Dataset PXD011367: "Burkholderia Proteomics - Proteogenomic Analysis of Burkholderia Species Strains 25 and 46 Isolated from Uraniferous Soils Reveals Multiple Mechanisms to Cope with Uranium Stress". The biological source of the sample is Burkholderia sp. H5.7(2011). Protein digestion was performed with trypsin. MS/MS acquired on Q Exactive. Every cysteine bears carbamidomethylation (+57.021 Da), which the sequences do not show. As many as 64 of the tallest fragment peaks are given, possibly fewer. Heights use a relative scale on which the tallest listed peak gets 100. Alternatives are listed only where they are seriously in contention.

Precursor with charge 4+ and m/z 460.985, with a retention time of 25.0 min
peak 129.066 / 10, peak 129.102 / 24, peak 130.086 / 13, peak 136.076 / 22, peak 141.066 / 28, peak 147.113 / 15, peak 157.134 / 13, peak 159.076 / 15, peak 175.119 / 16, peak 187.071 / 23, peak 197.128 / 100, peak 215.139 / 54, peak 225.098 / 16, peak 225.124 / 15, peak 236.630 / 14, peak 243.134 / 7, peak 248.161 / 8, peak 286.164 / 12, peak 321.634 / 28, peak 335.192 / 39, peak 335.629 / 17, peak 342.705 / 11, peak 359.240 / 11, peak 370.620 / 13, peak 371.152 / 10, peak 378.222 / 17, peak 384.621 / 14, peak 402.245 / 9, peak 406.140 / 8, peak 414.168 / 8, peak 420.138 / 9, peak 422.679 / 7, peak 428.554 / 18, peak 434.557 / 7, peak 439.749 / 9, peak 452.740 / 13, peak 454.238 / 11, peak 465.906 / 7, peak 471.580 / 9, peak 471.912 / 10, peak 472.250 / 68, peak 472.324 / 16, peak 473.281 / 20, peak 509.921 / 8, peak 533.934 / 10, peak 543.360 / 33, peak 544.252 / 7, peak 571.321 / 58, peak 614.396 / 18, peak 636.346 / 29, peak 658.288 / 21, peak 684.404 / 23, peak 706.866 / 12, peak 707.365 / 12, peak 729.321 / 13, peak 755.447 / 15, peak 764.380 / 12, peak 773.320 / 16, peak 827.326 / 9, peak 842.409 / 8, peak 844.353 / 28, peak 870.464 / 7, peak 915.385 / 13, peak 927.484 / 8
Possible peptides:
#1 ELADSRNQGDALVHSTK [near certain]
PTMs: none | Elemental formula: C75H125N25O29 | Intensity explained: 42% | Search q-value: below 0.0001 | Residues whose order the peaks leave open: E1-L2, S5-Q8
Ion assignments: 147.113 (y1), 248.161 (y2), 335.192 (y3), 472.250 (y4), 236.630 (y4(2+)), 571.321 (y5), 286.164 (y5(2+)), 684.404 (y6), 342.705 (y6(2+)), 755.447 (y7), 378.222 (y7(2+)), 870.464 (y8), 927.484 (y9), 706.866 (y13(2+)), 471.580 (y13(3+)), 764.380 (y14(2+)), 509.921 (y14(3+)), 243.134 (b2), 129.102 (y1-H2O), 130.086 (y1-NH3), 454.238 (y4-H2O), 225.124 (b2-H2O), 215.139 (a2), 471.912 (y13(3+) iso1), 707.365 (y13(2+) iso1)